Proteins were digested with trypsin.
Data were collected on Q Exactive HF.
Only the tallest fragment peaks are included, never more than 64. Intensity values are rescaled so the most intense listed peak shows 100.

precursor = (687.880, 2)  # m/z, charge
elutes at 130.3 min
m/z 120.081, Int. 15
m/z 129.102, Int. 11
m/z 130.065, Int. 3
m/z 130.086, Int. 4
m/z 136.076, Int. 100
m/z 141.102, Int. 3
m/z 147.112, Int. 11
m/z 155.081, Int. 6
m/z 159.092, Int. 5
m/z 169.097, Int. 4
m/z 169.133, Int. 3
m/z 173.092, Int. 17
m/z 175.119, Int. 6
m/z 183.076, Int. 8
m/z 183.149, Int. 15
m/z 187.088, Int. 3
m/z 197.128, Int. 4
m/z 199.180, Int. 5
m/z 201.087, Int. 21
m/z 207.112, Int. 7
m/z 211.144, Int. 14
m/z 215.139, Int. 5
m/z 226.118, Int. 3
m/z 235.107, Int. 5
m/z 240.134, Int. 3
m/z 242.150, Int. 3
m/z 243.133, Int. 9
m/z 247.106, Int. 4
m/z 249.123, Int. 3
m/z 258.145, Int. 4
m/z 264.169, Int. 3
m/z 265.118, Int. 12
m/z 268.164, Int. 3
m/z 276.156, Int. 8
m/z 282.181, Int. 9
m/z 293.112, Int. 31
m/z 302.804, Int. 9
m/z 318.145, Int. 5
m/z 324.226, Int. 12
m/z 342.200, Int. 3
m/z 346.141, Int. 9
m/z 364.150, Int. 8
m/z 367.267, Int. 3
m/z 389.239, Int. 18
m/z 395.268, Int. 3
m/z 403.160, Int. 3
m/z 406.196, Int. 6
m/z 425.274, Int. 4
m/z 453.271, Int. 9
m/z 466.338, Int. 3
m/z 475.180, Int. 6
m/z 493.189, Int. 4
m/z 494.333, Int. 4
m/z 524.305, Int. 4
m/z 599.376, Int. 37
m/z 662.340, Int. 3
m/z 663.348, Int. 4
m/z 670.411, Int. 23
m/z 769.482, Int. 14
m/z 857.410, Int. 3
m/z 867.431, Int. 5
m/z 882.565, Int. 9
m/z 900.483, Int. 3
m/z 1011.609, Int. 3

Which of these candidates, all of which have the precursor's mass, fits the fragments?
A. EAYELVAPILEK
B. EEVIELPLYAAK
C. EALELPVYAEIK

Answer: A

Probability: 99%
Matched peaks: 129.10 = y1-H2O | 130.09 = y1-NH3 | 136.08 = Imm-Y | 141.10 = internal AP-CO | 147.11 = y1 | 169.10 = internal AP | 173.09 = a2 | 183.08 = b2-H2O | 183.15 = internal PI-CO | 201.09 = b2 | 207.11 = internal AY-CO | 211.14 = internal PI | 215.14 = internal EL-CO | 235.11 = internal AY | 243.13 = internal EL | 258.15 = y2-H2O | 265.12 = internal YE-CO | 268.16 = internal VAP | 276.16 = y2 | 282.18 = internal API | 293.11 = internal YE | 324.23 = internal PIL | 342.20 = internal ELV | 346.14 = b3-H2O | 364.15 = b3 | 389.24 = y3 | 395.27 = internal APIL | 406.20 = internal YEL | 453.27 = internal PILE | 475.18 = b4-H2O | 493.19 = b4 | 599.38 = y5 | 670.41 = y6 | 769.48 = y7 | 882.57 = y8 | 1011.61 = y9